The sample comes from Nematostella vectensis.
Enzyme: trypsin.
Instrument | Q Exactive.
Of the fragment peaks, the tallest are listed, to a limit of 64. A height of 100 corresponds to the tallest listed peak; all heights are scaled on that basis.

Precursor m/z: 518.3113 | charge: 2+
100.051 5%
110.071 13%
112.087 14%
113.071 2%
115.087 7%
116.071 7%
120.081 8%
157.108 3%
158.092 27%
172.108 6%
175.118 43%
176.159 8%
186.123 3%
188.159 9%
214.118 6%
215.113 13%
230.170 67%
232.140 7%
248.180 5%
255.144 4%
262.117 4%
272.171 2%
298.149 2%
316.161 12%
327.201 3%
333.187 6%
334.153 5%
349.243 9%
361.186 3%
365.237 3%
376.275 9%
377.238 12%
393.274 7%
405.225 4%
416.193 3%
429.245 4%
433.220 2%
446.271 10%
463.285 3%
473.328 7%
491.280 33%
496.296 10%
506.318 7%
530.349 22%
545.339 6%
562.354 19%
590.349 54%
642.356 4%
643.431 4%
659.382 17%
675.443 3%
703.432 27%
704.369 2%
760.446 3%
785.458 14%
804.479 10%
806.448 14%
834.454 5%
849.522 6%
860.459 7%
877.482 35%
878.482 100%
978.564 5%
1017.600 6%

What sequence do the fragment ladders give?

Precursor m/z = 518.3113, charge = 2+, neutral mass = 1034.608 Da.

y fragments, read from the C-terminus, starting with one water and one proton (19.018):
y1 175.118: +156.100 = R
y2 232.140: +57.022 = G
y3 333.187: +101.047 = T
y4 446.271: +113.084 = L/I
y5 545.339: +99.068 = V
y6 659.382: +114.043 = N
Spacing between the final y ion and MH+: 376.23 = F with the terminal +229.16

b ladder, starting at 1.007 for a proton, read from the N-terminus:
b1 377.238: +376.231 = F with the terminal +229.16
b2 491.280: +114.042 = N
b3 590.349: +99.069 = V
b4 703.432: +113.083 = L/I
b5 804.479: +101.047 = T
Going from the last b ion to the whole peptide (MH+ minus water): 213.13 = possibly G + R, or N + V

The sequence assigned to this spectrum is [TMT6plex]-FNVLTGR, and its computed mass is 1034.608 Da. Caveat: nothing in these steps tells L from I.

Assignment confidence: 0.99
Peaks accounted for:
mz,ion
112.087,imm(R-17)
120.081,imm(F)
157.108,y1-18
158.092,y1-17
175.118,y1
186.123,int. NV-28
214.118,int. NV
215.113,y2-17
230.170,whole tag
232.140,y2
316.161,y3-17
327.201,int. NVL
333.187,y3
349.243,a1
377.238,b1
429.245,y4-17
446.271,y4
463.285,a2
491.280,b2
545.339,y5
562.354,a3
590.349,b3
642.356,y6-17
659.382,y6
703.432,b4
804.479,b5